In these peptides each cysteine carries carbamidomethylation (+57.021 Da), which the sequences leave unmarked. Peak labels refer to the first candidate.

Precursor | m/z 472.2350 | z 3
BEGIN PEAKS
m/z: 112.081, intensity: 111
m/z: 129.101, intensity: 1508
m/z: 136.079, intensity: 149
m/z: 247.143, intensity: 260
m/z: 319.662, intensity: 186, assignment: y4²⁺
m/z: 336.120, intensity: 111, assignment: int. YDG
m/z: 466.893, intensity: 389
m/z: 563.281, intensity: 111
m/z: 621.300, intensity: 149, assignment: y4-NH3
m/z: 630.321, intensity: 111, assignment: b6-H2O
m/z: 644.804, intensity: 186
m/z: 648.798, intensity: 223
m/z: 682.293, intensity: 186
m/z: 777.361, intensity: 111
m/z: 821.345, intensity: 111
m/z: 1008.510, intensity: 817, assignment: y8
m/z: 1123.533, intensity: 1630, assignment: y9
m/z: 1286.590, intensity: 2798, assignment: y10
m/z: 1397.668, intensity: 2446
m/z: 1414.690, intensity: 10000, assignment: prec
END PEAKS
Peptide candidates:
1. KYDGIAECFRR: 90%
Modified residues: only the fixed ones; Molecular formula: C61H95N19O18S; Monoisotopic mass: 1413.6823 Da; Matched intensity: 73%; Backbone bonds with an ion: 4 of 10; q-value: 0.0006

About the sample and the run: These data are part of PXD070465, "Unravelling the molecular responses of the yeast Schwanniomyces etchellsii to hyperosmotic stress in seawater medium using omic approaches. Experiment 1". Cells lysed, protein cleaned on 1D SDS-PAGE gel, trypsin digestion; nanoLC C18, 45 min gradient, TripleTOF 6600plus in SWATH mode, spectral library from gel slices. The sample: organism: Schwanniomyces etchellsii; strain: CECT 11406; material: yeast cells. Enzyme used for proteolysis: trypsin. MS instrument: TripleTOF 6600+.